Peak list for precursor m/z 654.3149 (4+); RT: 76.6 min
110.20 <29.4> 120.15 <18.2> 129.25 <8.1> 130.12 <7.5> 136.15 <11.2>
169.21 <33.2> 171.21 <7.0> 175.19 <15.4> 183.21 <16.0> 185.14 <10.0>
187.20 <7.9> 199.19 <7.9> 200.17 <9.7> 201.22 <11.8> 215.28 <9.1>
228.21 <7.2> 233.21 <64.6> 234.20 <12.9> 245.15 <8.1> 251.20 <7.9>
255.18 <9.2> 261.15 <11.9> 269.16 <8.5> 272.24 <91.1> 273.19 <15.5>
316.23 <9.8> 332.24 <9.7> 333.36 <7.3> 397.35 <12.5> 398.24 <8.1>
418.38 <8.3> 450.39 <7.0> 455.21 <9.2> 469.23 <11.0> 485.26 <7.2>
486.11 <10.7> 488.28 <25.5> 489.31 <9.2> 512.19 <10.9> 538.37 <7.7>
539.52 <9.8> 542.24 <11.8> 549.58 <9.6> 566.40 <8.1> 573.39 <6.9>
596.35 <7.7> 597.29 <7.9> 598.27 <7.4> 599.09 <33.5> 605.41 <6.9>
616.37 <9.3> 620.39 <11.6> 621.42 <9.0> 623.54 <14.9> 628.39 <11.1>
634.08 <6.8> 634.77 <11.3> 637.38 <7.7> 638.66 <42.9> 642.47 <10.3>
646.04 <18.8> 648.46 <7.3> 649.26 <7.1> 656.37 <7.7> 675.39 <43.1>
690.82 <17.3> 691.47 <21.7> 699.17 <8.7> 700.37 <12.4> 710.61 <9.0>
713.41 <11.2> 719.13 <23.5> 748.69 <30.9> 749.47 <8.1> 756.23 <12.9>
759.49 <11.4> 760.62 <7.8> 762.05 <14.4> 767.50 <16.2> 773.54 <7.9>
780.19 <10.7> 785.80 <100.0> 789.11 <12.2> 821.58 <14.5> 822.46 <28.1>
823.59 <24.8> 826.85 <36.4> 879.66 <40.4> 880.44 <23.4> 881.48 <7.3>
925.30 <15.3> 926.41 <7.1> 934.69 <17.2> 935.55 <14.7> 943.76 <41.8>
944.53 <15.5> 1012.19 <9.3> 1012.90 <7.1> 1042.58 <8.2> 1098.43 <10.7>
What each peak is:
| m/z | ion |
|---|---|
| 175.19 | y1 +R |
| 272.24 | y2 +P |
| 201.22 | y3^2 +E |
| 488.28 | y4 +S |
| 700.37 | y6 +PD |
| 485.26 | y8^2 +LR |
| 599.09 | y10^2 +NI |
| 690.82 | y12^2 +AL |
| 748.69 | y13^2 +D |
| 879.66 | y15^2 +DF |
| 943.76 | y16^2 +Q |
| 1012.19 | y17^2 +H |
| 675.39 | y17^3 |
| 245.15 | b2 +MI |
| 316.23 | b3 +A |
| 255.18 | y2-NH3 |
| 110.20 | imm. H |
| 120.15 | imm. F |
| 489.31 | y4 isotope |
What it could be:
1. MIAEM[+15.9949]HQDFDALNILRPDSEPR - medium
2. M[+15.9949]IAEMHQDFDALNILRPDSEPR - very low
Same sequence; the site is what is uncertain.
Measured neutral mass: 2613.230 Da

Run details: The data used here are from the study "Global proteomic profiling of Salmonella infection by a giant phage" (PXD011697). Sample species: Salmonella phage SPN3US. The sample: material: cells; medium: M9CA medium with glucose. Protease used: trypsin. Instrument = Orbitrap Fusion Lumos. Fragment masses are of low resolution, good to about 0.5 m/z.